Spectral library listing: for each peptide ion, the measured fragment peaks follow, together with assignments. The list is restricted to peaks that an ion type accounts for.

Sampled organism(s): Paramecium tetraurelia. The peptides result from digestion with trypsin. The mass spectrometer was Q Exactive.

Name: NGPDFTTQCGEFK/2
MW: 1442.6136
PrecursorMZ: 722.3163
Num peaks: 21
101.1074 4 K immonium
120.0823 17 F immonium
129.1028 100 y1-H2O
147.1133 32 y1
172.0750 9 b2
252.0977 14 b3-NH3
269.1260 3 b3
270.1079 14 int. GPD
294.1781 25 y2
360.1544 3 int. PDF
367.1264 13 b4-NH3
480.2439 9 y4
583.2568 22 y5
636.7787 13 y11++
656.2787 3 y12-H2O++
694.2845 4 y6-NH3
711.3112 6 y6
812.3590 42 y7
913.4076 60 y8
1060.4821 31 y9
1175.4938 18 y10
Conf.: 0.99

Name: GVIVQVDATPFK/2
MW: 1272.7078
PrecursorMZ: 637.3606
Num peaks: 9
120.0824 8 F immonium
129.1021 100 a2
391.2349 63 y3
563.3193 12 y5
678.3458 21 y6
777.4141 32 y7
888.4549 19 y8-NH3
905.4752 33 y8
1004.5432 27 y9
Conf.: 0.99